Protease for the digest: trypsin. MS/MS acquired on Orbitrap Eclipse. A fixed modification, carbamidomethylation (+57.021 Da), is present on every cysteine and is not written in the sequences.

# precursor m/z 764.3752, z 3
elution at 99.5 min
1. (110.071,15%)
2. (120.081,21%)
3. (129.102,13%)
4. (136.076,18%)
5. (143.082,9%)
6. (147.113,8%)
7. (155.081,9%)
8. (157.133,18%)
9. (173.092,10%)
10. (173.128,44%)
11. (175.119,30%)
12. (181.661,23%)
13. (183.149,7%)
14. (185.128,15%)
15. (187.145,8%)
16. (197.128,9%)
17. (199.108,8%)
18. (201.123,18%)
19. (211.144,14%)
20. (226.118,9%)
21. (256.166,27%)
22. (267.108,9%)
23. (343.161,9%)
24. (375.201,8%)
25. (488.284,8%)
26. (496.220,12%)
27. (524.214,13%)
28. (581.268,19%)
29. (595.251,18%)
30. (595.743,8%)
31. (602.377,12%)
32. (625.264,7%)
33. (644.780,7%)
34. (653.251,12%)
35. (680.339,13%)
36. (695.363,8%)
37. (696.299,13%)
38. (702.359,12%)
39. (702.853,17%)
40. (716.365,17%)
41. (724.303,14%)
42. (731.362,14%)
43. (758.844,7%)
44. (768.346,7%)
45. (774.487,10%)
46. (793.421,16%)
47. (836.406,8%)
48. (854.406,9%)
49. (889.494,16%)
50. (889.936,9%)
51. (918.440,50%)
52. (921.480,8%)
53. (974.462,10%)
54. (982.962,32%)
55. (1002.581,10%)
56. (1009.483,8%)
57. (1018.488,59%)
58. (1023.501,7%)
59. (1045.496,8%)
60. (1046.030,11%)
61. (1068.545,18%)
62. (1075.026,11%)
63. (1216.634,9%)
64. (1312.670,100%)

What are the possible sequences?
#1 AAIAEGAEEHPFFQLVYNER | near certain

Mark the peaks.
immonium H	110.07
immonium F	120.08
immonium Y	136.08
b2	143.08
internal AI-CO	157.13
y1	175.12
internal AI	185.13
b3	256.17
internal EH	267.11
internal FQLV	488.28
y4	581.27
y5	680.34
y11-H2O++	716.37
y6	793.42
y13++	854.41
y14++	889.94
y15++	918.44
y7	921.48
y16++	982.96
y17-H2O++	1009.48
y17++	1018.49
y8	1068.55
y18++	1075.03
y10	1312.67

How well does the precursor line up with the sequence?
From the calculated m/z, 764.3746, an error of +0.8 ppm follows.